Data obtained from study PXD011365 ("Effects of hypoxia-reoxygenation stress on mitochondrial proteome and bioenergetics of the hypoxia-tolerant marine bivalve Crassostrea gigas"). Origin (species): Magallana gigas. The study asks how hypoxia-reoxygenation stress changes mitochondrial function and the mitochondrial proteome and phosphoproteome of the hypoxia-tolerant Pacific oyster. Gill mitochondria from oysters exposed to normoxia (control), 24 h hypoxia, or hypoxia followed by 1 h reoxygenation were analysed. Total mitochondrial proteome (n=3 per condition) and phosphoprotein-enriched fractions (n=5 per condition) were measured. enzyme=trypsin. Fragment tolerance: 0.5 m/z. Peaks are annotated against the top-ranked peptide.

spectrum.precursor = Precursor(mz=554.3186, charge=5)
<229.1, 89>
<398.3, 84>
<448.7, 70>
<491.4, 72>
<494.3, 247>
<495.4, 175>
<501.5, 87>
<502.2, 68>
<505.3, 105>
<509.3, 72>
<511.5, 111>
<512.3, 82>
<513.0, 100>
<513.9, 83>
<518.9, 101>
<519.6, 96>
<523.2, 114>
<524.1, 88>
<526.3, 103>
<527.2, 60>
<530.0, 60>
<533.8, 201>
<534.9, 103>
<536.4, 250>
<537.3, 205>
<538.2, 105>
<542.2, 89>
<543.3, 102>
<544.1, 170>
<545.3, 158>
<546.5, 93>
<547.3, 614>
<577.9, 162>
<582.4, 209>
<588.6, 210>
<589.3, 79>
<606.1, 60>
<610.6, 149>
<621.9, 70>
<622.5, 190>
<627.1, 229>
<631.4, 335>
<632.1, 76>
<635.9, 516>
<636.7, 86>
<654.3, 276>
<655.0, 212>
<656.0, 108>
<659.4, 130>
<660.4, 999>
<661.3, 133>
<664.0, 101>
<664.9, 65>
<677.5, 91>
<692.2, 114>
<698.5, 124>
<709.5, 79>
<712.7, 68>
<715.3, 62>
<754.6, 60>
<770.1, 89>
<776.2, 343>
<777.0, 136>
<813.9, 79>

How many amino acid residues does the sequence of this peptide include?
24 amino acid residues.

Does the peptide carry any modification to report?
No.

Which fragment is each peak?
494.3 y4, 754.6 y6 +FL, 511.5 y9 2+ +PAV, 712.7 y12 2+ +HHQ, 660.4 y17 3+, 776.2 y20 3+ +SFL, 229.1 b2 +ID, 677.5 b6, 589.3 y5-H2O, 659.4 b6-H2O

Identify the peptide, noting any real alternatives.
IDTLSFLNTILIHHQPAVFLPHIK
Est. probability: 99%
Not ruled out: nothing close